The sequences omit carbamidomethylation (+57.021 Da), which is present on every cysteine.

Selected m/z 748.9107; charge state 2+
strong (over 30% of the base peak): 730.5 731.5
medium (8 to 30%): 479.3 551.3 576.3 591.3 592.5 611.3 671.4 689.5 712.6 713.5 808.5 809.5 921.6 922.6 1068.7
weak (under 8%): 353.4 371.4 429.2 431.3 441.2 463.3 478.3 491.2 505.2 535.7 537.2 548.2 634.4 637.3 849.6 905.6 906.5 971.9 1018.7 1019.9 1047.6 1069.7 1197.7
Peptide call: IGEEFLTDLSQLK(+4.03) (prob. 0.99)
Calculated monoisotopic mass: 1495.8072 Da
From protein: Glycogen phosphorylase, brain form (PYGB, P11216)
Location: 508-520
Neutral mass: 1495.807 Da
Order not fixed by the main ion series: I1-E3, T7-D8, S10-K13
Annotated peaks: y4 at 479.3; y5 at 592.5; y7 at 808.5; y8 at 921.6; y9 at 1068.7; y10 at 1197.7; b4 at 429.2; b5 at 576.3; b6 at 689.5; b9 at 1018.7; b6-H2O at 671.4; y7 13C at 809.5; y8 13C at 922.6; y9 13C at 1069.7

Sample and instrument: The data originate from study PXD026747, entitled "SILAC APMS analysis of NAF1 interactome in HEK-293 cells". Source species: Homo sapiens. Sample conditions: strain: Flp-In T-REx 293; material: cells; time: 3 h induction. Digestion protease: trypsin. The spectra were recorded on LTQ Orbitrap Elite. Fragment m/z values are accurate only to about 0.5.